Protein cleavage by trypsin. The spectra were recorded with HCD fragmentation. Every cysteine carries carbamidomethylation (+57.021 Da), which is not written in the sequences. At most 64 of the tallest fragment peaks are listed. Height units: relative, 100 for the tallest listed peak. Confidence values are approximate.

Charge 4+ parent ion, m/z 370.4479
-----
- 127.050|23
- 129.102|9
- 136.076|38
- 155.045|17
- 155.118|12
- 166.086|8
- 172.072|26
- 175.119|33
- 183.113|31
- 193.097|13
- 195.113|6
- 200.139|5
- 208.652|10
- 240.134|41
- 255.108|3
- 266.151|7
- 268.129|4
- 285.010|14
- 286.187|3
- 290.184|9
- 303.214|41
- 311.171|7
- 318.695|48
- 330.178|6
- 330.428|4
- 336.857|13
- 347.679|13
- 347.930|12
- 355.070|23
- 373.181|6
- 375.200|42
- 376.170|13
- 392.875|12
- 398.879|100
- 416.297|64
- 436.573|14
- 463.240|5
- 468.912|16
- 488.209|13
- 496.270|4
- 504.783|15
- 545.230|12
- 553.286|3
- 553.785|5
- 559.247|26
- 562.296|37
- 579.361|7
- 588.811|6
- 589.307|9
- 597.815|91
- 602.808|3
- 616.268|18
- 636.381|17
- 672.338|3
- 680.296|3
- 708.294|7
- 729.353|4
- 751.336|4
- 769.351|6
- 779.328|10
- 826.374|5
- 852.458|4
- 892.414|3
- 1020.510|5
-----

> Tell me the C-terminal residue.
Arginine, symbol R.

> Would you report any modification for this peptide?
No, none.

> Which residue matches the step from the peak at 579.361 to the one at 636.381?
The observed gap, 57.020, agrees with the residue mass of glycine (G), 57.021.

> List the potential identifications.
GNIADRTDGYLKR - 99%

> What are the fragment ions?
136.076,immonium Y
155.045,b2-NH3
172.072,b2
175.119,y1
200.139,y3-NH3++
208.652,y3++
268.129,b3-NH3
286.187,y2-NH3
290.184,y4++
303.214,y2
318.695,y5++
336.857,y8+++
373.181,int DRT
375.200,y9+++
398.879,y10+++
416.297,y3
436.573,y11+++
488.209,int DRTD
496.270,y8-NH3++
504.783,y8++
553.286,y9-H2O++
553.785,y9-NH3++
562.296,y9++
579.361,y4
588.811,y10-H2O++
589.307,y10-NH3++
597.815,y10++
636.381,y5
826.374,b8-NH3
852.458,y7

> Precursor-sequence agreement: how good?
The deviation from the calculated m/z of 370.4482 is -0.8 ppm.

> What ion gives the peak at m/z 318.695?
What appears at m/z 318.695 is y5++, namely the last 5 residues (GYLKR), charge 2+.

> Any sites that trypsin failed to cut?
The count is 2, after R6 and K12.